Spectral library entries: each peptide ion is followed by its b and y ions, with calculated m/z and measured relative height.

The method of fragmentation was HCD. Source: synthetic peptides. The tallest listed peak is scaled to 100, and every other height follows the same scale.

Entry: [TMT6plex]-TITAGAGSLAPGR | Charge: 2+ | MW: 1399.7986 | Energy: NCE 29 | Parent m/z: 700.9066
Mass	Height %	Annotation
175.1190	33	y1
329.1932	77	y3
331.2179	100	b1
400.2303	21	y4
444.3019	79	b2
513.3143	7	y5
545.3496	42	b3
600.3464	7	y6
616.3867	37	b4
657.3679	23	y7
673.4082	16	b5
728.4050	12	y8
744.4453	19	b6
785.4265	37	y9
801.4668	7	b7
856.4636	28	y10
888.4988	16	b8
957.5112	51	y11
1001.5829	16	b9
1070.5953	33	y12
1072.6200	60	b10
1226.6942	7	b12
$$$$

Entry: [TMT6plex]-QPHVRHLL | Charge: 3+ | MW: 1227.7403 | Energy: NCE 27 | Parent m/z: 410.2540
Mass	Height %	Annotation
132.1019	8	y1
245.1860	9	y2
296.6739	16	b3++
319.2108	2	y5++
346.2081	2	b4++
358.2288	16	b1
382.2449	3	y3
424.2586	30	b5++
436.2667	7	y7++
455.2816	2	b2
492.7881	100	b6++
538.3460	10	y4
549.3301	24	b7++
592.3405	3	b3
637.4144	23	y5
774.4733	4	y6
847.5100	2	b5
871.5261	2	y7
$$$$

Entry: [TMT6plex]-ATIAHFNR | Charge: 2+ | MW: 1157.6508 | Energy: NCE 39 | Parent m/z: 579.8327
Mass	Height %	Annotation
175.1190	41	y1
287.1483	1	y4++
289.1619	8	y2
301.2073	22	b1
362.2212	43	b5++
402.2550	26	b2
435.7554	9	b6++
436.2303	10	y3
492.7769	13	b7++
515.3391	32	b3
573.2892	11	y4
586.3762	100	b4
644.3263	14	y5
723.4351	27	b5
757.4104	9	y6
858.4581	19	y7
870.5035	6	b6
$$$$

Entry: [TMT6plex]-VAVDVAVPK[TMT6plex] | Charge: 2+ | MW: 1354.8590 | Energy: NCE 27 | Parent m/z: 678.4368
Mass	Height %	Annotation
329.2386	24	b1
400.2757	16	b2
473.3285	100	y2
499.3441	20	b3
572.3969	10	y3
614.3711	41	b4
643.4340	19	y4
713.4395	21	b5
742.5024	26	y5
784.4766	24	b6
857.5294	17	y6
883.5450	63	b7
956.5978	6	y7
1027.6349	13	y8
$$$$

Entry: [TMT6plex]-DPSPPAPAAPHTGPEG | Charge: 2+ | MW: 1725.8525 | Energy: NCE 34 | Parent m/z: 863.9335
Mass	Height %	Annotation
302.1347	23	y3
345.1971	100	b1
359.1561	7	y4
442.2499	5	b2
460.2038	14	y5
529.2819	48	b3
597.2627	16	y6
599.7962	6	y13++
626.3347	4	b4
634.3353	23	b11++
684.8591	14	b12++
691.8386	2	y15++
694.3155	49	y7
713.3698	9	b13++
723.3875	3	b5
761.8962	2	b14++
765.3526	7	y8
794.4246	59	b6
826.4175	6	b15++
836.3897	2	y9
891.4774	3	b7
933.4424	15	y10
962.5145	28	b8
1004.4796	3	y11
1033.5516	72	b9
1101.5323	5	y12
1198.5851	14	y13
1267.6632	5	b11
1382.6699	11	y15
$$$$

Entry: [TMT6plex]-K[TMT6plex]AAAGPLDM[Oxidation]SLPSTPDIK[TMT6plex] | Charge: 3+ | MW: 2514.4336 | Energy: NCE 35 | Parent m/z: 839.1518
Mass	Height %	Annotation
294.2177	1	b1++
329.7362	3	b2++
351.2234	7	y4++
365.2548	8	b3++
376.2757	36	y1
400.7733	7	b4++
401.7472	2	y5++
429.2841	24	b5++
477.8105	8	b6++
489.3598	55	y2
493.7896	4	y7++
534.3525	16	b7++
587.4281	8	b1
591.8660	100	b8++
604.3867	9	y3
658.4652	7	b2
665.3837	26	b9++
701.4395	68	y4
708.8997	26	b10++
729.5023	13	b3
765.4417	4	b11++
800.5394	15	b4
802.4872	12	y5
857.5609	17	b5
889.5192	12	y6
954.6136	1	b6
986.5720	71	y7
1067.6978	6	b7
1099.6560	3	y8
1182.7247	13	b8
1186.6881	3	y9
1333.7235	1	y10
1416.7921	2	b10
1529.8762	2	b11
$$$$

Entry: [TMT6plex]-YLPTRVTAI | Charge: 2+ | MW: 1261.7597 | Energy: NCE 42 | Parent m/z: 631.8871
Mass	Height %	Annotation
132.1019	10	y1
203.1390	11	y2
304.1867	1	y3
393.2336	74	b1
430.7632	24	b5++
480.2974	2	b6++
506.3176	100	b2
530.8213	5	b7++
559.3562	4	y5
566.3398	4	b8++
603.3704	2	b3
660.4039	5	y6
704.4180	13	b4
757.4567	32	y7
870.5407	14	y8
1060.6353	1	b7
$$$$

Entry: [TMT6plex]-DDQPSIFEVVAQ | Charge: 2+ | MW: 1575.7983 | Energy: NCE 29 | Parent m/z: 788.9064
Mass	Height %	Annotation
147.0764	57	y1
218.1135	71	y2
317.1819	14	y3
345.1971	3	b1
416.2504	4	y4
460.2241	11	b2
545.2930	3	y5
588.2827	37	b3
685.3354	3	b4
772.3675	24	b5
885.4515	100	b6
1032.5199	19	b7
1161.5625	61	b8
1232.6157	4	y11
1260.6310	39	b9
1359.6993	22	b10
1430.7365	10	b11
$$$$

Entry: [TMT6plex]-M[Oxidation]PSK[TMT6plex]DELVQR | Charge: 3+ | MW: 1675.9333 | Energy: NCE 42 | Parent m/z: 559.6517
Mass	Height %	Annotation
175.1190	82	y1
303.1775	10	y2
377.2056	11	b1
402.2459	8	y3
459.7778	2	b4++
515.3300	26	y4
517.2913	7	b5++
558.8323	16	y7++
581.8126	14	b6++
602.3484	9	y8++
638.3546	7	b7++
644.3726	46	y5
650.8748	100	y9++
687.8888	2	b8++
759.3995	7	y6
$$$$

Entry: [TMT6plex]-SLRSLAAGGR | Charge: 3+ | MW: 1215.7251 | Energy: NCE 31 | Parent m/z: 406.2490
Mass	Height %	Annotation
175.1190	31	y1
289.1619	32	y3
293.6974	48	b3++
317.2022	6	b1
337.2133	16	b4++
360.1990	72	y4
393.7554	7	b5++
429.2740	19	b6++
430.2863	19	b2
431.2361	100	y5
464.7925	23	b7++
493.3032	40	b8++
521.8140	65	b9++
544.3202	27	y6
631.3522	38	y7
$$$$

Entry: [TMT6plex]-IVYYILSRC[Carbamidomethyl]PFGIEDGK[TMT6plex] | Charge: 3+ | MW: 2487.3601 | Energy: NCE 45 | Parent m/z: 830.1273
Mass	Height %	Annotation
343.2543	100	b1
376.2757	30	y1
433.2972	90	y2
442.3227	63	b2
548.3242	22	y3
605.3860	68	b3
677.3668	17	y4
768.4493	70	b4
790.4508	6	y5
847.4723	16	y6
881.5334	38	b5
994.6175	14	b6
1028.5424	3	b15++
1073.5638	4	y16++
1081.6495	6	b7
1091.5934	11	y8
1251.6241	6	y9
$$$$